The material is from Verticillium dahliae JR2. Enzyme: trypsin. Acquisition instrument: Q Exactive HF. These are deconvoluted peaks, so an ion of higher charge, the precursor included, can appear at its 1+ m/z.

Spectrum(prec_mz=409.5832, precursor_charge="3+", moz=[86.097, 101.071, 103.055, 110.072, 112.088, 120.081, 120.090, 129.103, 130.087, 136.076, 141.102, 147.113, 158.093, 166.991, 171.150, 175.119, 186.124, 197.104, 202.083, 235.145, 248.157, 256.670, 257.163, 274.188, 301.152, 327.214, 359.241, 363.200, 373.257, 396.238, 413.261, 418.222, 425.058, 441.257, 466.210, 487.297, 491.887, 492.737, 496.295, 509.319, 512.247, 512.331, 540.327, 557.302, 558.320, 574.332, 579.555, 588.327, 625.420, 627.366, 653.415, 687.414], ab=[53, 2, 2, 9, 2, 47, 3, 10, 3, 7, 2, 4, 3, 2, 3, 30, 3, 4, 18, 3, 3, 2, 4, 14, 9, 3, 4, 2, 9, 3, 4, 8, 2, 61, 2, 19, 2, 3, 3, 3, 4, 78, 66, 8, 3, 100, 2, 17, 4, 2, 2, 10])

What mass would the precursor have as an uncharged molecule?
1225.728 Da [(m/z − 1.00728) × 3].

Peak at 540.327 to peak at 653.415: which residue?
Observed difference: 113.088. Matching residue: leucine or isoleucine (L/I). Residue mass: 113.084.

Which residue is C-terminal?
That is arginine (R).

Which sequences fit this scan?
GRLNVLSNVVR, probability 99%

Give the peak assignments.
m/z 574.332: y5
m/z 512.331: a5
m/z 540.327: b5
m/z 441.257: b4
m/z 86.097: imm(L/I)
m/z 175.119: y1
m/z 487.297: y4
m/z 202.083: int. SN
m/z 274.188: y2
m/z 687.414: y6
m/z 301.152: int. SNV
m/z 373.257: y3
m/z 557.302: y5-NH3
m/z 413.261: a4
m/z 257.163: y2-NH3
m/z 197.104: b2-NH3
m/z 625.420: a6
m/z 158.093: y1-NH3
m/z 327.214: b3
m/z 112.088: imm(R-NH3)
m/z 653.415: b6